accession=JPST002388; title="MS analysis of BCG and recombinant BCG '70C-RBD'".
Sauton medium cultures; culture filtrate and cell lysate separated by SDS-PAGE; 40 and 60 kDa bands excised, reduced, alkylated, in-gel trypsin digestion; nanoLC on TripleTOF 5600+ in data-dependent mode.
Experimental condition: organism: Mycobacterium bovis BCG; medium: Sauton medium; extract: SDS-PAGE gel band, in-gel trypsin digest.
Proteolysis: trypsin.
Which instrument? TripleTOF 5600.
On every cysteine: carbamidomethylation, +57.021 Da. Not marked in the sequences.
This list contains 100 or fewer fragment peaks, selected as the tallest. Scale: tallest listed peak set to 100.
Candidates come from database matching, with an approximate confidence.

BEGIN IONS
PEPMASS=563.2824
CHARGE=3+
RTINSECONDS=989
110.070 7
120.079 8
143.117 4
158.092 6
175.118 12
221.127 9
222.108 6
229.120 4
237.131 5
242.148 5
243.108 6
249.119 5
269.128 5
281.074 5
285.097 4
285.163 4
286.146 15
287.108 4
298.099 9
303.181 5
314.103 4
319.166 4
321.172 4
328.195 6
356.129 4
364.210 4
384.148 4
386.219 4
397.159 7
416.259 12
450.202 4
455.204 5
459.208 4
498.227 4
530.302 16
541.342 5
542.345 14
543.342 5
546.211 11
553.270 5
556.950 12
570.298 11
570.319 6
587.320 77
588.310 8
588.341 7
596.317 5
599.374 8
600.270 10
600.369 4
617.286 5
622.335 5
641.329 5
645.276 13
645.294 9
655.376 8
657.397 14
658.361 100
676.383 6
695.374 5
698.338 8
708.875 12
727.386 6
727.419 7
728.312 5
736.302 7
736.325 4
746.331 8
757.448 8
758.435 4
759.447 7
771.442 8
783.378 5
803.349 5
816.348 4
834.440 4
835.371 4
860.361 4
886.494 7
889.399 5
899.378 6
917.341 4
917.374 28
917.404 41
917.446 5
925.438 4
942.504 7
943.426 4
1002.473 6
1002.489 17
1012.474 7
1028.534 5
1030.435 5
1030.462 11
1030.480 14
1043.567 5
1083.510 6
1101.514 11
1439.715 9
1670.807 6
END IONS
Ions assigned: 110.070 Imm-H, 120.079 Imm-F, 158.092 y1-NH3, 175.118 y1, 221.127 a2, 237.131 HV internal, 242.148 LQ internal, 243.108 AGN internal, 249.119 b2, 285.163 y2-H2O, 286.146 y2-NH3, 298.099 CH internal, 303.181 y2, 321.172 y6-NH3 2+, 386.219 y7 2+, 397.159 CHV internal, 416.259 y3, 450.202 b9-H2O 2+, 459.208 b9 2+, 530.302 y4, 546.211 b4, 570.298 y5-NH3, 587.320 y5, 617.286 a5, 641.329 y6-NH3, 645.276 b5, 658.361 y6, 728.312 b6-H2O, 746.331 b6, 771.442 y7, 803.349 b7, 860.361 b8, 889.399 a9, 899.378 b9-H2O, 917.404 b9, 942.504 y10, 1002.473 a10, 1012.474 b10-H2O, 1030.480 b10, 1043.567 y11, 1083.510 b11-H2O, 1101.514 b11, 1439.715 y14
Leading candidate: TFCHVTGGGLAGNLQR (99%)
Formula: C71H114N24O22S
Precursor error: -0.4 ppm
Share of listed intensity explained: 58%
Neutral mass: 1686.825 Da
Order not fixed by the main ion series: T1-F2, C3-H4